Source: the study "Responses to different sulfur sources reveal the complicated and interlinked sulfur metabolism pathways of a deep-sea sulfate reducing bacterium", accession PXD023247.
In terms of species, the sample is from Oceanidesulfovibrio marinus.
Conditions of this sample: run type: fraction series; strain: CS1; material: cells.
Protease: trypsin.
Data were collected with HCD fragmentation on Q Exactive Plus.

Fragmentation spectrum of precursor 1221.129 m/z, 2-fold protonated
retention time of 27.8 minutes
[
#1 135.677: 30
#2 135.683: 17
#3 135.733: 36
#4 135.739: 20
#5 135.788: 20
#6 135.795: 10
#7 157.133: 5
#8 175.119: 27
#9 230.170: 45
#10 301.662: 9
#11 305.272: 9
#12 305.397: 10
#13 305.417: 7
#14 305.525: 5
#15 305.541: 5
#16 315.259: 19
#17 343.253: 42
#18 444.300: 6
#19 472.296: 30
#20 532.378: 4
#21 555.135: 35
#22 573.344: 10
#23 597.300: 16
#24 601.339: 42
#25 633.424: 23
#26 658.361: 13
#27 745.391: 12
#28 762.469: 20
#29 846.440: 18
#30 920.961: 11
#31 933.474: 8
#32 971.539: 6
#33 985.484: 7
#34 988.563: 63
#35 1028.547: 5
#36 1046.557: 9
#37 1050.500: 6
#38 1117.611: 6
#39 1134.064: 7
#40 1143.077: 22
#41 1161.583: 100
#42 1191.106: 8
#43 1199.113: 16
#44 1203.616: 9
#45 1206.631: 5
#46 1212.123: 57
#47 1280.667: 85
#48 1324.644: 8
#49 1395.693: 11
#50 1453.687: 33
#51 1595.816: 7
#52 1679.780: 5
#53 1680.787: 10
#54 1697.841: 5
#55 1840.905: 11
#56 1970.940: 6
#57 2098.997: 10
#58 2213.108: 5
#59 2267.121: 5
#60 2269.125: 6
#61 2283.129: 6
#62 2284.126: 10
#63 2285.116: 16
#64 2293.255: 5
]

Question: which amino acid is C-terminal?
R (arginine).

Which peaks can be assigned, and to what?
175.119: y1 +R
532.378: y2 +K(tmt)
633.424: y3 +T
762.469: y4 +E
988.563: y6 +PE
1117.611: y7 +E
1280.667: y8 +Y
1395.693: y9 +D
1595.816: y11 +SL
1840.905: y14 +GST
920.961: y14²⁺
985.484: y15²⁺ +E
2098.997: y16 +E
343.253: b1 +(tmt)-I
472.296: b2 +E
601.339: b3 +E
658.361: b4 +G
745.391: b5 +S
846.440: b6 +T
933.474: b7 +S
1046.557: b8 +L
1161.583: b9 +D
1324.644: b10 +Y
1453.687: b11 +E
1679.780: b13 +PE
2267.121: b16 +ETK(tmt)
1134.064: b16²⁺
971.539: y6-NH3
1028.547: b8-H2O
315.259: a1
444.300: a2
573.344: a3
1212.123: precursor-H2O²⁺
230.170: intact tag

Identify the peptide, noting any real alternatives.
1. (tmt)-IEEGSTSLDYEPEETK(tmt)R (0.99)

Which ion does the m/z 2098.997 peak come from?
The identity of the m/z 2098.997 peak is y16: the last 16 residues (EEGSTSLDYEPEETKR), charge 1+.

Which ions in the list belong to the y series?
y1, y2, y3, y4, y6, y7, y8, y9, y11, y14, y15 and y16.